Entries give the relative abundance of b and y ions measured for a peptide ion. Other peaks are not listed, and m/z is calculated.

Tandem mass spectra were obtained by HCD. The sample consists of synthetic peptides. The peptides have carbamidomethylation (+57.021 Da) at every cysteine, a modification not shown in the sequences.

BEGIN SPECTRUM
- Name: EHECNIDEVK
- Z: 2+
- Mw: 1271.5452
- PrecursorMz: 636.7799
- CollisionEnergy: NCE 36
    147.11 (74%) = y1
    246.18 (58%) = y2
    267.11 (100%) = b2
    375.22 (17%) = y3
    396.15 (36%) = b3
    490.25 (30%) = y4
    556.18 (5%) = b4
    572.26 (31%) = y9^2+
    603.33 (11%) = y5
    670.22 (20%) = b5
    717.38 (11%) = y6
    783.31 (12%) = b6
    877.41 (30%) = y7
    898.34 (32%) = b7
    1006.45 (42%) = y8
    1027.38 (17%) = b8
END SPECTRUM

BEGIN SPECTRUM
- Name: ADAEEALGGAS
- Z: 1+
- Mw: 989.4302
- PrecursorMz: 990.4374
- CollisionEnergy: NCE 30
    187.07 (16%) = b2
    258.11 (34%) = b3
    291.13 (8%) = y4
    387.15 (45%) = b4
    404.21 (18%) = y5
    475.25 (14%) = y6
    516.19 (74%) = b5
    587.23 (100%) = b6
    604.29 (5%) = y7
    700.31 (26%) = b7
    757.34 (7%) = b8
    814.36 (23%) = b9
    885.39 (6%) = b10
END SPECTRUM

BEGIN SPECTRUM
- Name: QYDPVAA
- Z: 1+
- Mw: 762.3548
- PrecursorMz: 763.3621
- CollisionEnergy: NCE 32
    260.16 (12%) = y3
    292.13 (24%) = b2
    357.21 (100%) = y4
    407.16 (61%) = b3
    472.24 (12%) = y5
    504.21 (16%) = b4
    603.28 (12%) = b5
    674.31 (18%) = b6
END SPECTRUM

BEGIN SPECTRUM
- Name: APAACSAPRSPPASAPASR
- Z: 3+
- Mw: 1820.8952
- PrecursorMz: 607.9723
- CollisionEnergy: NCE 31
    169.10 (27%) = b2
    175.12 (3%) = y1
    215.62 (2%) = y4^2+
    240.13 (23%) = b3
    311.17 (8%) = b4
    427.23 (5%) = y9^2+
    430.24 (6%) = y4
    471.20 (2%) = b5
    485.23 (2%) = b10^2+
    501.28 (2%) = y5
    582.28 (2%) = b12^2+
    588.31 (5%) = y6
    597.32 (22%) = y12^2+
    629.27 (1%) = b7
    632.84 (13%) = y13^2+
    659.35 (3%) = y7
    661.32 (2%) = b14^2+
    676.36 (41%) = y14^2+
    756.37 (71%) = y15^2+
    791.89 (75%) = y16^2+
    827.41 (100%) = y17^2+
    853.45 (5%) = y9
    875.94 (13%) = y18^2+
    940.48 (2%) = y10
    969.46 (1%) = b10
END SPECTRUM

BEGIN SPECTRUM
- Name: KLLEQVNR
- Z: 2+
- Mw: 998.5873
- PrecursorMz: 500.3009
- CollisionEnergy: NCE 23
    175.12 (4%) = y1
    242.19 (20%) = b2
    289.16 (5%) = y2
    355.27 (10%) = b3
    388.23 (5%) = y3
    436.25 (4%) = y7^2+
    484.31 (9%) = b4
    516.29 (23%) = y4
    612.37 (3%) = b5
    645.33 (34%) = y5
    711.44 (5%) = b6
    758.42 (100%) = y6
    871.50 (75%) = y7
END SPECTRUM

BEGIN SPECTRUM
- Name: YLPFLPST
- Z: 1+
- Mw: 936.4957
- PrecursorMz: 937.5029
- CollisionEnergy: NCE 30
    207.10 (5%) = y2
    277.15 (22%) = b2
    304.15 (100%) = y3
    374.21 (16%) = b3
    417.23 (22%) = y4
    521.28 (67%) = b4
    634.36 (18%) = b5
    661.36 (21%) = y6
END SPECTRUM

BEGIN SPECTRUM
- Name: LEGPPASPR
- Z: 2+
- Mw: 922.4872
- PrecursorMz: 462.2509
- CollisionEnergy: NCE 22
    243.13 (49%) = b2
    264.15 (1%) = y5^2+
    272.17 (2%) = y2
    300.16 (5%) = b3
    312.68 (35%) = y6^2+
    341.19 (39%) = y7^2+
    359.20 (6%) = y3
    397.21 (2%) = b4
    405.71 (4%) = y8^2+
    430.24 (3%) = y4
    527.29 (25%) = y5
    565.30 (2%) = b6
    624.35 (11%) = y6
    681.37 (100%) = y7
    810.41 (10%) = y8
END SPECTRUM

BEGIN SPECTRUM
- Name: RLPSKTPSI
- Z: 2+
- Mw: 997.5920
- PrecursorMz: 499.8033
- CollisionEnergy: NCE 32
    132.10 (2%) = y1
    219.13 (15%) = y2
    270.19 (8%) = b2
    316.19 (100%) = y3
    342.21 (9%) = b6^2+
    390.74 (12%) = b7^2+
    417.23 (13%) = y4
    434.26 (20%) = b8^2+
    454.28 (7%) = b4
    582.37 (48%) = b5
    683.42 (70%) = b6
    729.41 (4%) = y7
    842.50 (1%) = y8
    867.50 (1%) = b8
END SPECTRUM

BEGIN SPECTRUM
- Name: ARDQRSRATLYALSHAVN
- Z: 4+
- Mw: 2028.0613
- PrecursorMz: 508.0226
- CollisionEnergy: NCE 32
    133.06 (20%) = y1
    228.15 (2%) = b2
    232.13 (12%) = y2
    303.17 (1%) = y3
    343.17 (86%) = b3
    440.24 (5%) = b11^3+
    463.92 (10%) = b12^3+
    501.61 (24%) = b13^3+
    527.26 (1%) = y5
    530.62 (100%) = b14^3+
    562.97 (19%) = y15^3+
    576.31 (19%) = b15^3+
    578.32 (2%) = b10^2+
    599.99 (9%) = b16^3+
    659.85 (2%) = b11^2+
    695.37 (10%) = b12^2+
    711.38 (1%) = y7
    751.91 (9%) = b13^2+
    795.43 (8%) = b14^2+
END SPECTRUM

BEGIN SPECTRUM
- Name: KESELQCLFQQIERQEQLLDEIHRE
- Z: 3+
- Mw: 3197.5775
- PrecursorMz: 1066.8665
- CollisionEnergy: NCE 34
    148.06 (4%) = y1
    258.14 (35%) = b2
    304.16 (17%) = y2
    345.18 (13%) = b3
    438.20 (9%) = b7^2+
    441.22 (17%) = y3
    474.22 (22%) = b4
    554.30 (35%) = y4
    587.30 (26%) = b5
    683.35 (100%) = y5
    715.36 (17%) = b6
    783.41 (26%) = y12^2+
    798.37 (22%) = y6
    847.93 (13%) = y13^2+
    875.39 (9%) = b7
    895.45 (9%) = b14^2+
    904.47 (17%) = y14^2+
    911.46 (17%) = y7
    959.48 (4%) = b15^2+
    968.50 (17%) = y15^2+
    988.48 (9%) = b8
    1024.00 (13%) = b16^2+
    1032.53 (22%) = y16^2+
    1106.06 (35%) = y17^2+
    1135.55 (9%) = b9
    1152.60 (9%) = y9
    1242.62 (35%) = y19^2+
    1258.63 (9%) = b20^2+
    1281.64 (4%) = y10
    1306.65 (22%) = y20^2+
    1363.19 (9%) = y21^2+
    1471.23 (9%) = y23^2+
END SPECTRUM

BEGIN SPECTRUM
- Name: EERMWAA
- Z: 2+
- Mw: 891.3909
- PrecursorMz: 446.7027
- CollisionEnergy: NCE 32
    161.09 (68%) = y2
    402.18 (15%) = b6^2+
    415.19 (40%) = b3
    546.23 (57%) = b4
    634.31 (18%) = y5
    732.31 (100%) = b5
    803.35 (40%) = b6
END SPECTRUM